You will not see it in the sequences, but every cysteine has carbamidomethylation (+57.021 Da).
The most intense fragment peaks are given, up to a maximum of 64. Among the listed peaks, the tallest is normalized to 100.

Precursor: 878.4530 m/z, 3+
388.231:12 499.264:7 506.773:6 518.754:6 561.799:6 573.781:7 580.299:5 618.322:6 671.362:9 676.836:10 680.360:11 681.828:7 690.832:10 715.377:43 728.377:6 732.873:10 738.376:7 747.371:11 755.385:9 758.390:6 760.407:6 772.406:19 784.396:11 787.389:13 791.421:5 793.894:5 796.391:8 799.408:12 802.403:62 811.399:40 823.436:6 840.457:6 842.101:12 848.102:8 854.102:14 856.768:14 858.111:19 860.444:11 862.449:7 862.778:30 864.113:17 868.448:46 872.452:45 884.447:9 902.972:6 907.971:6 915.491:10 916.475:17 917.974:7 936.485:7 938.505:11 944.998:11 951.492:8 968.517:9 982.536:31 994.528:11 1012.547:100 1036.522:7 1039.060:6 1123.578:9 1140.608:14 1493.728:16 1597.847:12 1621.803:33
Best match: DFSLALKDRFYIQPLSPTEAAAR with an aluminium ion in place of three protons (+23.958 Da); the site is not settled (0.40)
Neutral mass: 2632.337 Da
Matched peaks:
388.231 12 y_4+
499.264 7 y_5-H2O+
506.773 6 y_10++
518.754 6 ?
561.799 6 y_11-H2O++
573.781 7 ?
580.299 5 ?
618.322 6 y_6+
671.362 9 ?
676.836 10 ?
680.360 11 ?
681.828 7 b_11-H2O++
690.832 10 b_11++
715.377 43 y_7+
728.377 6 ?
732.873 10 ?
738.376 7 b_12-H2O++
747.371 11 b_12++
755.385 9 ?
758.390 6 ?
760.407 6 ?
772.406 19 ?
784.396 11 y_8-H2O+
787.389 13 ?
791.421 5 ?
793.894 5 ?
796.391 8 ?
799.408 12 b_7+
802.403 62 y_8+
811.399 40 b_13++
823.436 6 ?
840.457 6 ?
842.101 12 ?
848.102 8 ?
854.102 14 ?
856.768 14 ?
858.111 19 ?
860.444 11 ?
862.449 7 ?
862.778 30 ?
864.113 17 ?
868.448 46 ?
872.452 45 p-H2O+++
884.447 9 ?
902.972 6 ?
907.971 6 b_15-NH3++
915.491 10 y_9+
916.475 17 b_15++
917.974 7 y_16++
936.485 7 ?
938.505 11 ?
944.998 11 ?
951.492 8 ?
968.517 9 ?
982.536 31 ?
994.528 11 y_10-H2O+
1012.547 100 y_10+
1036.522 7 ?
1039.060 6 ?
1123.578 9 b_19++
1140.608 14 y_11+
1493.728 16 b_12+
1597.847 12 ?
1621.803 33 b_13+

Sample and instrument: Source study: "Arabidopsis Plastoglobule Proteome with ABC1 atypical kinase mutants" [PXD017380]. The sample under study is from Arabidopsis thaliana. Proteolytic enzyme: trypsin. Acquisition was done on Q Exactive.